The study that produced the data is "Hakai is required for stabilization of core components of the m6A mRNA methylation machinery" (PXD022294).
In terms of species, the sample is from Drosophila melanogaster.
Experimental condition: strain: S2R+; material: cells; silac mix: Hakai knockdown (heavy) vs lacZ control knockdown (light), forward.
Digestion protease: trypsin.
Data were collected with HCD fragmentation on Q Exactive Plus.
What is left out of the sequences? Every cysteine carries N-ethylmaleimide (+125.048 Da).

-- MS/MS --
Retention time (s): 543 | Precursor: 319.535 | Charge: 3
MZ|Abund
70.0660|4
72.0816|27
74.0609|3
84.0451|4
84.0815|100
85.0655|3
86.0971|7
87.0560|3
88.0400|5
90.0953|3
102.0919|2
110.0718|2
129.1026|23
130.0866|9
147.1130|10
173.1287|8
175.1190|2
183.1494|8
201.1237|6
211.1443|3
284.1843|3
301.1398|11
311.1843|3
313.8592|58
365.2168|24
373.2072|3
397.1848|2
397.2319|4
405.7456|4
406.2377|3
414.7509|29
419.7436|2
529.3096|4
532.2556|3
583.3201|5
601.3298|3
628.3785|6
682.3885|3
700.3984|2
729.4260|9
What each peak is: 70.07 is immonium P, 72.08 is immonium V, 74.06 is y1²⁺, 84.05 is immonium E-H2O, 84.08 is immonium K-NH3, 129.10 is y1-H2O, 130.09 is y1-NH3, 147.11 is y1, 173.13 is internal VT-CO, 201.12 is internal VT, 211.14 is b2-NH3, 284.18 is b5-NH3²⁺, 313.86 is precursor-NH3³⁺, 365.22 is y6²⁺, 373.21 is y3, 397.23 is b7-NH3²⁺, 405.75 is b7²⁺, 406.24 is y7-NH3²⁺, 414.75 is y7²⁺, 529.31 is y4, 628.38 is y5, 729.43 is y6
ID: KVTVRPEK
Posterior probability: 0.99
Modifications: none | Monoisotopic mass: 955.5815 Da | Share of listed intensity explained: 83% | From protein: Signal recognition particle subunit SRP68 (Srp68, Q9VSS2) | Position in protein: 274-281 | Organism: Drosophila melanogaster | Measured neutral mass: 955.583 Da